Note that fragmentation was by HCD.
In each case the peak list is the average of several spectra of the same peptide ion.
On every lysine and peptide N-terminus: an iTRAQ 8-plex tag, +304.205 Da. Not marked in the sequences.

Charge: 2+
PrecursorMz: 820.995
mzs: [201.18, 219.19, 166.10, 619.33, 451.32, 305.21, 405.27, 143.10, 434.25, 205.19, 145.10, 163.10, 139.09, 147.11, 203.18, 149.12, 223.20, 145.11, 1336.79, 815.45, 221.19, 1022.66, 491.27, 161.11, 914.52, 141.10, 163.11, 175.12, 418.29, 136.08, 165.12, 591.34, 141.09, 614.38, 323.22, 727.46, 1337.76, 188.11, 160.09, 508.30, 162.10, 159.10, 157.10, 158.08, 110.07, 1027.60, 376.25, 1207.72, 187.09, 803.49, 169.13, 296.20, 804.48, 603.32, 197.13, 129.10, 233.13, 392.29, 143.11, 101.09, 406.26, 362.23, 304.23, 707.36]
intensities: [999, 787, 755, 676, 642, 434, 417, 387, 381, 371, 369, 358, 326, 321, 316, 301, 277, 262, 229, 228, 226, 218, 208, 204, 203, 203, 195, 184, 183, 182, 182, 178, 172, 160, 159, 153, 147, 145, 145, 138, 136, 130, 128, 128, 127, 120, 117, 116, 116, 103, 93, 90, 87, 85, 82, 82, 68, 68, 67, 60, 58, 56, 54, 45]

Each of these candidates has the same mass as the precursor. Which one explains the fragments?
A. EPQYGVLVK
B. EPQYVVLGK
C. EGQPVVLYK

Candidate C. b and y ions that find a matching peak: 3 for A, 3 for B and 11 for C.

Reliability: 99%
Matched peaks: 136.08 is Y immonium, 296.20 is internal PVV, 305.21 is whole tag, 406.26 is a1, 434.25 is b1, 451.32 is y1, 491.27 is b2, 591.34 is a3, 614.38 is y2, 619.33 is b3, 727.46 is y3, 815.45 is b5, 914.52 is b6, 1022.66 is y6, 1027.60 is b7, 1207.72 is y8